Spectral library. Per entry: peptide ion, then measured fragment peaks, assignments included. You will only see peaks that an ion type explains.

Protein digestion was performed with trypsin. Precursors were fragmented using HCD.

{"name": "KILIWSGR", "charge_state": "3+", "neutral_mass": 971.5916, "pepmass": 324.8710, "masses": [101.108,112.087,145.061,158.093,159.092,175.119,199.181,214.192,215.114,224.176,225.160,227.176,232.141,242.186,244.617,301.161,302.146,319.173,327.276,337.260,338.243,355.271,440.360,468.354,488.225,505.252], "heights": [2,4,3,20,100,36,9,8,9,6,6,7,20,4,7,3,8,88,11,12,8,18,10,8,2,27], "label": ["a1","imm(R-17)","internal SG","y1-17","imm(W)","y1","internal IL-28","a2","y2-17","b2-18","b2-17","internal IL","y2","b2","y4-17^2","y3-18","y3-17","y3","a3","b3-18","b3-17","b3","a4","b4","y4-17","y4"]}
Assignment confidence: near certain, 99%

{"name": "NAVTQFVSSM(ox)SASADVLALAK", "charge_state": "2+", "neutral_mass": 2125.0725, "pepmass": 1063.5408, "masses": [120.081,129.103,147.113,158.093,186.087,201.124,212.103,218.150,230.114,257.161,267.145,268.129,285.156,311.170,329.183,331.234,368.193,369.177,377.182,386.204,402.271,476.252,514.263,515.356,614.423,643.319,644.306,661.331,729.451,743.378,760.400,800.491,887.521,958.555,1045.587,1128.625,1192.622,1215.658,1279.658,1302.691,1366.690,1465.753,1612.830], "heights": [7,9,22,32,69,22,9,32,63,9,7,10,100,15,9,25,11,9,48,22,35,18,19,32,20,26,27,38,23,61,19,8,9,20,23,8,10,23,21,40,78,28,23], "label": ["imm(F)","y1-18","y1","a2","b2","y2-17","internal TQ-18","y2","internal TQ","a3","b3-18","b3-17","b3","internal VTQ-18","internal VTQ","y3","b4-18","b4-17","internal TQF","b4","y4","internal VTQF","b5","y5","y6","b6-18","b6-17","b6","y7","b7-17","b7","y8","y9","y10","y11","y12-64","y12","y13-64","y13","y14-64","y14","y15","y16"]}
Assignment confidence: near certain, 99%

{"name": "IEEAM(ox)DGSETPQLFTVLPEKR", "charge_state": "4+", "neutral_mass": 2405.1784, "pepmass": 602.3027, "masses": [101.071,102.055,120.081,173.129,175.119,198.124,199.072,201.123,215.139,217.082,221.129,226.119,243.134,249.124,263.070,265.158,303.214,339.203,372.177,443.214,486.271,512.284,529.310,642.394,664.390,741.462,842.510,989.579,1102.662], "heights": [8,9,64,6,33,13,13,9,46,9,15,72,36,9,9,13,40,30,10,14,9,8,100,39,28,28,51,60,32], "label": ["imm(Q)","imm(E)","imm(F)","internal TV-28","y1","internal PQ-28","internal SE-18","internal TV","a2","internal SE","internal FT-28","internal PQ","b2","internal FT","internal M(ox)D","y4^2","y2","internal PQL","b3","b4","internal PQLF","y4-17","y4","y5","y11^2","y6","y7","y8","y9"]}
Assignment confidence: near certain, 99%

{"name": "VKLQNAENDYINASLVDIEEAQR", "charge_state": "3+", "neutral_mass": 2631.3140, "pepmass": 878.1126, "masses": [101.071,102.056,136.076,158.092,173.129,175.119,186.088,201.124,211.144,228.135,228.171,229.118,300.190,303.177,374.214,393.141,503.258,632.301,745.385,860.411,959.480,1012.508,1072.565,1159.597,1175.565,1230.632,1288.651,1344.668,1345.673], "heights": [5,4,42,7,19,30,13,25,4,12,6,5,5,5,19,4,29,29,42,100,82,19,26,48,26,15,13,16,16], "label": ["imm(Q)","imm(E)","imm(Y)","y1-17","internal SL-28","y1","internal NA","internal SL","b2-17","internal IN","b2","internal DI","internal SLV","y2","y3","internal NDY","y4","y5","y6","y7","y8","b9","y9","y10","b10","y11","b11","y12","y12 M+1"]}
Assignment confidence: near certain, 99%